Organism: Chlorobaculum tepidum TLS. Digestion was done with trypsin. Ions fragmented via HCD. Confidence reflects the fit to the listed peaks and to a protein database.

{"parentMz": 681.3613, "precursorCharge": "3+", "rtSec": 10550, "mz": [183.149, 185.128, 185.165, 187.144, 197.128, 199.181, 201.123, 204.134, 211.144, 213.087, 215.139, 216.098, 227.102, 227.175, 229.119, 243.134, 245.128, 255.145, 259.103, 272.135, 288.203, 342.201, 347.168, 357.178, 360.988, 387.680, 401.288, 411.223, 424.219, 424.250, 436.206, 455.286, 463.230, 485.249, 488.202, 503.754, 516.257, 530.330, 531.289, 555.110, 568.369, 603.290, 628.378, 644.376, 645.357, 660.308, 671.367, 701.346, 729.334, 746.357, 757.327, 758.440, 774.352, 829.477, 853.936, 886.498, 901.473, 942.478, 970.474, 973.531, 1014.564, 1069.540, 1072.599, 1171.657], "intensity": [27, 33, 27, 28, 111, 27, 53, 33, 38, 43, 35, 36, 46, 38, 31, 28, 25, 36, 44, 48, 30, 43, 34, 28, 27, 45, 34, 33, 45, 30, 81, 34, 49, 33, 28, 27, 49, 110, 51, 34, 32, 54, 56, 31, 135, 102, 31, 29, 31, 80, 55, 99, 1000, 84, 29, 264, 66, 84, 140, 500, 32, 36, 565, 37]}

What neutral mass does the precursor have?
Neutral mass: 2041.062 Da; formula: (m/z − 1.00728) × 3.

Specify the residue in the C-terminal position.
Residue: arginine (R).

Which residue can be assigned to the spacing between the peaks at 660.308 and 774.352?
The two peaks differ by 114.044; this matches asparagine (N), residue mass 114.043.

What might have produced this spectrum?
RDPFSGNPVVSGALDELLR, probability 0.99

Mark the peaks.
m/z 185.128: internal AL
m/z 197.128: internal PV
m/z 199.181: internal LL-CO
m/z 201.123: internal LD-CO
m/z 213.087: internal DP
m/z 215.139: internal EL-CO
m/z 216.098: internal SGA
m/z 227.175: internal LL
m/z 229.119: internal LD
m/z 243.134: internal EL
m/z 245.128: internal PF
m/z 259.103: internal SGN
m/z 272.135: b2
m/z 288.203: y2
m/z 357.178: internal GALD
m/z 387.680: b7^2
m/z 401.288: y3
m/z 436.206: b8^2
m/z 516.257: b4
m/z 530.330: y4
m/z 603.290: b5
m/z 645.357: y5
m/z 660.308: b6
m/z 746.357: a7
m/z 757.327: b7-NH3
m/z 758.440: y6
m/z 774.352: b7
m/z 829.477: y7
m/z 886.498: y8
m/z 942.478: a9
m/z 970.474: b9
m/z 973.531: y9
m/z 1069.540: b10
m/z 1072.599: y10
m/z 1171.657: y11

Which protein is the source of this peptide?
Iron compound ABC transporter, ATP-binding protein (CT0943, Q8KDV1), residues 252 to 270.

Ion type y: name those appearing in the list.
y2, y3, y4, y5, y6, y7, y8, y9, y10 and y11.

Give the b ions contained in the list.
b2, b4, b5, b6, b7, b8, b9 and b10.

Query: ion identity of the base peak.
At m/z 774.352: b7, corresponding to the first 7 residues (RDPFSGN), charge 1+.